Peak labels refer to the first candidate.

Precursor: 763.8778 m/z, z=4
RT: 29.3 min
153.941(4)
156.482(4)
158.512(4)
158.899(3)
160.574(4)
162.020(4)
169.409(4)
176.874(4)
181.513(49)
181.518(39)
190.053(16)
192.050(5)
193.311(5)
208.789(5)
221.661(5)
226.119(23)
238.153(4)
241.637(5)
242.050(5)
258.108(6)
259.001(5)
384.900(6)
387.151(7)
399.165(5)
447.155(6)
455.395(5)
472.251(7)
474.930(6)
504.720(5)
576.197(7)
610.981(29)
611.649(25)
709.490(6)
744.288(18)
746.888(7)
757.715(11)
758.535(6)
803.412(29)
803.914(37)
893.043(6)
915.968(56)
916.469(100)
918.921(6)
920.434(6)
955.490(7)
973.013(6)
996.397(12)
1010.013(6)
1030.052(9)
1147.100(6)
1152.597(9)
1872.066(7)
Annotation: 472.251 is y4, 1152.597 is y10, 803.412 is y14 2+, 915.968 is y16 2+ +PQ, 610.981 is y16 3+, 190.053 is b1 +[+42.0106]-M[+15.9949], 447.155 is b3 +QE, 576.197 is b4 +E, 996.397 is b8, 744.288 is b6-H2O, 387.151 is internal QEE, 803.914 is y14 2+ isotope, 916.469 is y16 2+ isotope
Top hit: [+42.0106]-M[+15.9949]QEESVYALIPQPQEVPQRPAMHTSK
ID confidence: 0.90
Mods: acetylation on the N-terminus and oxidation on M1
Elemental formula: C132H210N36O43S2
Calculated mass: 3051.4794 Da
Error: +0.9 ppm
Explained intensity: 51%
Order taken from the database: Q2-E3, S5-A8, P11-Q12, P13-V16, P17-M22, H23-K26

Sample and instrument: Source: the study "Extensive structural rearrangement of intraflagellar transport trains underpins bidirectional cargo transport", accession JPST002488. Sample: Chlamydomonas reinhardtii. The sample: strain: CC-4422 (dhc1b-3, mt+); genotype: dhc1b-3 temperature-sensitive dynein-2 heavy chain mutant; material: cilia; treatment: 34 °C for 10 hours, in situ DSSO cross-linking; medium: Tris-acetate-phosphate (TAP); extract: DSSO cross-linked peptides, size exclusion chromatography fraction; fraction: SEC B2. The proteins were cleaved with trypsin. The spectra were recorded on Orbitrap Eclipse.